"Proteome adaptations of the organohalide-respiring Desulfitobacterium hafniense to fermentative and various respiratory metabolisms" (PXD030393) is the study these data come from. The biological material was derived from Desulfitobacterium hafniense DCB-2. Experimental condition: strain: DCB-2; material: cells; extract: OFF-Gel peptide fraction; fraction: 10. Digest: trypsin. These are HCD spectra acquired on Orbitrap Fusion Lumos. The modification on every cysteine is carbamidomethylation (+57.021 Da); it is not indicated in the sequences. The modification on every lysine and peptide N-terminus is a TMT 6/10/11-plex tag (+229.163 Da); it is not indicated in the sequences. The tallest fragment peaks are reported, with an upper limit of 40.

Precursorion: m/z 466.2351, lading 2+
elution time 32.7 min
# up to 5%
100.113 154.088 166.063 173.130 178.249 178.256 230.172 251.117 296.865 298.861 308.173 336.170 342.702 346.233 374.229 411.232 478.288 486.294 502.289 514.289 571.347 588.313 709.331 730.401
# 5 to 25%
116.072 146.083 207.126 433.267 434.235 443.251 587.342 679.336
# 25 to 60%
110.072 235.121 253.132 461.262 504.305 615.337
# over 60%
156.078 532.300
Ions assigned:
532.30 b4
156.08 y1
235.12 y2-H2O
615.34 b5-CH4SO
253.13 y2
504.31 a4
461.26 b3
110.07 immonium H
434.24 precursor-CH4SO++
679.34 b5
433.27 a3
443.25 b3-H2O
230.17 intact tag
514.29 b4-H2O
374.23 b2
336.17 y3-CH4SO
346.23 a2
Assignment: GSSAM[+15.9949]PH
ID confidence: very high, 98%
Modified residues: oxidation on M5 | Elemental formula: C35[13C]4H63N10[15N]O13S | Theoretical neutral mass: 930.4432 Da | Error: +13.3 ppm | Share of listed intensity explained: 82% | Backbone bonds with an ion: 5 of 6 | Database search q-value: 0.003 | Neutral mass: 930.456 Da | Peptide ends: one end was not made by the enzyme